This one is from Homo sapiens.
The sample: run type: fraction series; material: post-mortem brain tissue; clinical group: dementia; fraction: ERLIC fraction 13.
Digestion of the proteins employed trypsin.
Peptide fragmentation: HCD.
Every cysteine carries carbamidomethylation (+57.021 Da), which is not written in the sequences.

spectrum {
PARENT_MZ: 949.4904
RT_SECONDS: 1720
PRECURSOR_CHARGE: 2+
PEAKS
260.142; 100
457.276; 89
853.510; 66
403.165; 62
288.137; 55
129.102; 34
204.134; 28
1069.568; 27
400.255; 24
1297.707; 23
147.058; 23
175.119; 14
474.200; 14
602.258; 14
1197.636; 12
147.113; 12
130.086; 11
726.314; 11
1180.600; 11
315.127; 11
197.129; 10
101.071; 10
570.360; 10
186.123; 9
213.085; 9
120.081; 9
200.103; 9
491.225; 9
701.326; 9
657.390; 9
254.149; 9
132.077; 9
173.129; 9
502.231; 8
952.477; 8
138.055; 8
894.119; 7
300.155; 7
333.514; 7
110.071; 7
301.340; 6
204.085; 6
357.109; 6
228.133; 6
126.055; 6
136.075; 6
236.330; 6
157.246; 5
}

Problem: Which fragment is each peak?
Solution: y1 +K = 147.113; y2 +G = 204.134; y4 +PV = 400.255; y5 +G = 457.276; y6 +I = 570.360; y7 +S = 657.390; y9 +PV = 853.510; y12 +QTD = 1197.636; b2 +(+43.01)-ML = 288.137; b3 +D = 403.165; b4 +A = 474.200; b5 +Q = 602.258; b6 +V = 701.326; y1-H2O = 129.102; y1-NH3 = 130.086; y2-H2O = 186.123; a1 = 147.058; a2 = 260.142; internal PV = 197.129; internal AQ = 200.103; internal DP = 213.085; internal QV = 228.133; internal GPV = 254.149; internal LDA = 300.155; internal DAQ = 315.127; immonium Q = 101.071

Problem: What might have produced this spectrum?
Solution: (+43.01)-MLDAQVQTDPVSIGPVGK [almost certain]

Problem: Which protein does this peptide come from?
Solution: Breast carcinoma-amplified sequence 1 (BCAS1, O75363), residues 565 to 582.

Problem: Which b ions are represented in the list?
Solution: b2, b3, b4, b5 and b6.